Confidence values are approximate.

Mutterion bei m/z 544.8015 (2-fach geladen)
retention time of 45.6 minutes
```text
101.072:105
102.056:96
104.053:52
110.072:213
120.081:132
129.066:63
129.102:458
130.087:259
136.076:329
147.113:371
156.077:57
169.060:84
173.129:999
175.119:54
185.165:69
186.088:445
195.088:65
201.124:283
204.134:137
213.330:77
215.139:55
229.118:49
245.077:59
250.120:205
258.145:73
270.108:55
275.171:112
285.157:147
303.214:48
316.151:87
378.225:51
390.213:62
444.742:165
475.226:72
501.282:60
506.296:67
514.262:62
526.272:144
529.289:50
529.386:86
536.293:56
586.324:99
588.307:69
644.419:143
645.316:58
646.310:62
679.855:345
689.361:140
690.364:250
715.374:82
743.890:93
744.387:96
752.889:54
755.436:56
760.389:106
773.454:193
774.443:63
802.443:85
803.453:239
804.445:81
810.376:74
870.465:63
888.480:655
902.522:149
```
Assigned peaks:
102.056	immonium E
129.102	y1-H2O
130.087	y1-NH3
147.113	y1
173.129	a2
201.124	b2
303.214	y2
316.151	b3
378.225	y6-H2O++
444.742	y7++
501.282	y8++
529.386	y4
536.293	prec-NH3++
755.436	y6-H2O
773.454	y6
870.465	y7-H2O
888.480	y7
Match: SLDEDLIRK (high, 99%)
Mods: none | Formula: C46H81N13O17 | Precursor mass error: +1.0 ppm | Intensity explained: 43% | Bonds covered: 6 of 8 | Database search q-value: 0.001 | From protein: Ubiquitin-like modifier-activating enzyme 1 (Uba1, Q02053) | Protein positions: 377-385 | Species: Mus musculus | Neutral mass: 1087.588 Da | Specificity: one end was not made by the enzyme

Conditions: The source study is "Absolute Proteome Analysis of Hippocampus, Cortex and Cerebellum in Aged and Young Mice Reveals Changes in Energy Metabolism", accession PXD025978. The sample is from Mus musculus. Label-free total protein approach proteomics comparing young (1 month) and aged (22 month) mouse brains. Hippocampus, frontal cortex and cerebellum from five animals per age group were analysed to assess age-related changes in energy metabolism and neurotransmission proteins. Sample details: strain: C57BL/10J; extract: SDS lysate, MED FASP LysC and trypsin digest. Proteins were digested with trypsin. MS2 spectra: HCD, acquired on Q Exactive HF.